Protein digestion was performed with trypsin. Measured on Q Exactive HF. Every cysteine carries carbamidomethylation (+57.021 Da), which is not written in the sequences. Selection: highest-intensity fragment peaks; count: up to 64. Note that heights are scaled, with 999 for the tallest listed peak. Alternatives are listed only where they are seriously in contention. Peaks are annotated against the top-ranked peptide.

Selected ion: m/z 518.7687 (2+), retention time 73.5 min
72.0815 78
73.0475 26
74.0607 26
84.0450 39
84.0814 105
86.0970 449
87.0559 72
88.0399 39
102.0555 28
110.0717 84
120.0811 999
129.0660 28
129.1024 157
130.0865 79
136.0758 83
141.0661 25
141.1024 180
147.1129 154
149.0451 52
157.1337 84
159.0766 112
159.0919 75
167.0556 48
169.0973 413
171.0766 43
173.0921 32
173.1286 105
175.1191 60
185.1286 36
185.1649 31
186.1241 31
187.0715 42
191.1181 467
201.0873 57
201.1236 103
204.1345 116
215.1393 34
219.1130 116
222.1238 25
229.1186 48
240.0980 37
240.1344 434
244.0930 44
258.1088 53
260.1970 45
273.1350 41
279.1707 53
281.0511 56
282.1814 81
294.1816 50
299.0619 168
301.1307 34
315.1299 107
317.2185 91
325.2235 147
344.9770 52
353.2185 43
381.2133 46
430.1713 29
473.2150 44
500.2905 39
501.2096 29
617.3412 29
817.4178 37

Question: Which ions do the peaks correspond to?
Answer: {"147.1129": "y1", "294.1816": "y2", "381.2133": "y3", "187.0715": "b2", "129.1024": "y1-18", "130.0865": "y1-17", "88.0399": "a1", "159.0766": "a2", "84.0450": "immonium E-18", "84.0814": "immonium K-17", "86.0970": "immonium L/I", "87.0559": "immonium N", "102.0555": "immonium E", "120.0811": "immonium F"}

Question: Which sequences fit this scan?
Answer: DANLEISFK (very likely)

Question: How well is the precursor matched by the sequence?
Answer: The error is -0.8 ppm, given a calculated m/z of 518.7691.

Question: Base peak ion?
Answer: Ion: immonium F. m/z: 120.0811. Corresponds to the immonium ion of phenylalanine.